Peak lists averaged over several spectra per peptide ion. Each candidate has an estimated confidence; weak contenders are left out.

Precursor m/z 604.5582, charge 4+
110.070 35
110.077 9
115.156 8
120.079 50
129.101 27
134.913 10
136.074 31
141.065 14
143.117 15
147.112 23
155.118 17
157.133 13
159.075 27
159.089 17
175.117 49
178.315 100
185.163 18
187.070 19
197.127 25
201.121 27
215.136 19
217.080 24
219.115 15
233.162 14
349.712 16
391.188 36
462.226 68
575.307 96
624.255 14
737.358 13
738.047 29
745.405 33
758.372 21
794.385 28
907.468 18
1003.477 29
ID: GEQSELEKERDQLQGILASER 0.90
Backbone bonds with an ion: 6 of 20
Source protein: DNA topoisomerase 4 subunit A (parC, P0AFI2)
Organism: Escherichia coli
Residues the ladder does not order: G1-E2, Q3-Q14, G15-I16, S19-E20
Fragment assignments:
- 159.075: a2
- 175.117: y1
- 187.070: b2
- 391.188: y3
- 462.226: y4
- 575.307: y5
- 745.405: y7

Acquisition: Origin (species): Escherichia coli. Fragmentation | HCD.